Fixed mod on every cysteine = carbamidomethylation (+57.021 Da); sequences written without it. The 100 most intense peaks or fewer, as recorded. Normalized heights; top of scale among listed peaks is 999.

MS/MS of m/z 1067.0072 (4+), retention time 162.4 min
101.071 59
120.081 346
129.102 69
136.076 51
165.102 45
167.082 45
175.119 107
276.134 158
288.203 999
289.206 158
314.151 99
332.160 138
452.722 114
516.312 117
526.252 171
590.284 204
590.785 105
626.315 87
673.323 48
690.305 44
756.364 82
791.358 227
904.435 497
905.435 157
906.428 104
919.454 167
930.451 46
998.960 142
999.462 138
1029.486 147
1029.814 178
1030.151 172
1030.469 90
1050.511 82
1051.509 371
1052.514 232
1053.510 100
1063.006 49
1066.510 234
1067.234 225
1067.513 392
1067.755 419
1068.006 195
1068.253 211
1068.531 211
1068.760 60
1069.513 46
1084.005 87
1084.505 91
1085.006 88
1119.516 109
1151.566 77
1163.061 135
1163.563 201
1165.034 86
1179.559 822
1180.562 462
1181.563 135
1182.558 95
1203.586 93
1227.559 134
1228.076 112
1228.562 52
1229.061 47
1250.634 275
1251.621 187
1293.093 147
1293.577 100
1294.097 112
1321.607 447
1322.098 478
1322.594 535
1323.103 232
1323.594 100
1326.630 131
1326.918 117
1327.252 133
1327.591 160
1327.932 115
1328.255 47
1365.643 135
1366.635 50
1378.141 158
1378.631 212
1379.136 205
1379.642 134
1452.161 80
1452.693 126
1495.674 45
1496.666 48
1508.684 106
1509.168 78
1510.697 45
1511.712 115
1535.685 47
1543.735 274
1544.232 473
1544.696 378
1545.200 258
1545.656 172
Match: FRCPETLFQPSFIGMESAGIHETTYN(+0.98)SIMKCDIDIR [0.99]
PTMs: deamidation on N26
Formula: C186H286N48O59S4
Calculated monoisotopic mass: 4263.9738 Da
Mass error: +6.1 ppm
Matched intensity: 66%
Order not fixed by the main ion series: F1-E5, P10-F12, G19-I20, E22-Y25, S27-I28, K30-D32, I33-D34
Fragment ions: 101.071 = Imm-Q, 120.081 = Imm-F, 136.076 = Imm-Y, 175.119 = y1, 276.134 = FQ internal, 288.203 = y2, 289.206 = y2 isotope, 314.151 = PSF-18 internal, 332.160 = PSF internal, 452.722 = b7(2+), 516.312 = y4, 526.252 = b8(2+), 590.284 = b9(2+), 590.785 = b9(2+) isotope, 673.323 = b11-18(2+), 690.305 = b5, 791.358 = b6, 904.435 = b7, 905.435 = b7 isotope, 919.454 = y7, 998.960 = y16(2+), 999.462 = y16(2+) isotope, 1029.486 = y27(3+), 1029.814 = y27(3+) isotope, 1030.151 = y27(3+) 2nd isotope, 1050.511 = y8, 1051.509 = b8, 1052.514 = b8 isotope, 1053.510 = b8 2nd isotope, 1069.513 = b19-18(2+), 1084.005 = y18(2+), 1084.505 = y18(2+) isotope, 1085.006 = y18(2+) 2nd isotope, 1119.516 = y19(2+), 1151.566 = a9, 1163.061 = y20(2+), 1163.563 = y20(2+) isotope, 1179.559 = b9, 1180.562 = b9 isotope, 1181.563 = b9 2nd isotope, 1182.558 = b9 3rd isotope, 1203.586 = b21(2+), 1227.559 = y21(2+), 1250.634 = y10, 1293.093 = y22(2+), 1321.607 = y23(2+), 1322.098 = y23(2+) isotope, 1322.594 = y23(2+) 2nd isotope, 1323.103 = y23(2+) 3rd isotope, 1365.643 = y11, 1366.635 = y11 isotope, 1378.141 = y24(2+), 1510.697 = b12, 1511.712 = y12-17, 1543.735 = y27(2+), 1544.232 = y27(2+) isotope

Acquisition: Material from Homo sapiens was analysed. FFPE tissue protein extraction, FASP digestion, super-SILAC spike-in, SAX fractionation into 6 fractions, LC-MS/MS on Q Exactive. Proteolytic enzyme: trypsin. Precursor fragmentation: HCD.